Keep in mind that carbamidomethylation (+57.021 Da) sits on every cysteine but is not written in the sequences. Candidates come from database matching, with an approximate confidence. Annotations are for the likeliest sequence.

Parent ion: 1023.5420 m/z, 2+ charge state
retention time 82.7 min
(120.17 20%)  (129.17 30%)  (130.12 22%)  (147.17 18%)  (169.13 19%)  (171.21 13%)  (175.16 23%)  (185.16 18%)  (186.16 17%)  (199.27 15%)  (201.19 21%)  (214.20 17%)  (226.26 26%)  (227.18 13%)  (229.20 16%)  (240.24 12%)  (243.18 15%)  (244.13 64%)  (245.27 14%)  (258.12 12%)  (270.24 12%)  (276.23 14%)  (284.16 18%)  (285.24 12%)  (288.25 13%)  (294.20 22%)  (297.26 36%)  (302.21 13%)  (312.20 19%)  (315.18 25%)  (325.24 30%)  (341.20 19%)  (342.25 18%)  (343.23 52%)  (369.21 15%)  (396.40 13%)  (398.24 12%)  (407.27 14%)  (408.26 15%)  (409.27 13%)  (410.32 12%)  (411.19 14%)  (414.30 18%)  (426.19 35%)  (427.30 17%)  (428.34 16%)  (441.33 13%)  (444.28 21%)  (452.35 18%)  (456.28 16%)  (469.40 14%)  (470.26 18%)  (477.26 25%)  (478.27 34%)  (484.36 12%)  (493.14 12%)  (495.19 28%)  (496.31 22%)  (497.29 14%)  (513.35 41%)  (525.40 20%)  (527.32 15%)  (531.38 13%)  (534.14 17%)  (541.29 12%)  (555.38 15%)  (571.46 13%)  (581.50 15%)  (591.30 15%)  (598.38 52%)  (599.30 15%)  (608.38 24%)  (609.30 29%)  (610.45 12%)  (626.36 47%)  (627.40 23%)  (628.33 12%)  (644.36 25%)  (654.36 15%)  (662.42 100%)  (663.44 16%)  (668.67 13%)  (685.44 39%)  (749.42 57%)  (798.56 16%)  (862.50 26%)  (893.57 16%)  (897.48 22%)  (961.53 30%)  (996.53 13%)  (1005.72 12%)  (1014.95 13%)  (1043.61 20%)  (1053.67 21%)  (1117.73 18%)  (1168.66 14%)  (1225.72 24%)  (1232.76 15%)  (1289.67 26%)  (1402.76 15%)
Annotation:
662.42 → y6
244.13 → b2
749.42 → y7
343.23 → b3
626.36 → b6-H2O
513.35 → b5-H2O
426.19 → b4-H2O
478.27 → y4
961.53 → y9
129.17 → y1-H2O
325.24 → b3-H2O
1289.67 → y13
862.50 → y8
315.18 → a3
644.36 → b6
294.20 → y2
444.28 → b4
1043.61 → y10-NH3
147.17 → y1
1117.73 → y11
663.44 → y6 13C
1232.76 → y12
1402.76 → y14
407.27 → y3
Best match: ENVTSIIGN[Deamidated]GVVLSPSALM[Oxidation]K
Certainty: 95%
Not ruled out: -
Modifications: deamidation on N9 and oxidation on M19 | Molecular formula: C88H152N22O31S | Monoisotopic mass: 2045.0715 Da | Error: -1.0 ppm | Share of listed intensity explained: 37% | Cleavages seen: 15 of 19 | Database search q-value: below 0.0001

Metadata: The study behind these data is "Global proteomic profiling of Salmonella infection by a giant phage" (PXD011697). Experimental condition: organism: Salmonella enterica serovar Typhimurium; material: cells; medium: M9CA medium with glucose. Cleavage enzyme: trypsin. Spectra were acquired on Orbitrap Fusion Lumos. The fragment scans are low resolution (about ±0.5 m/z).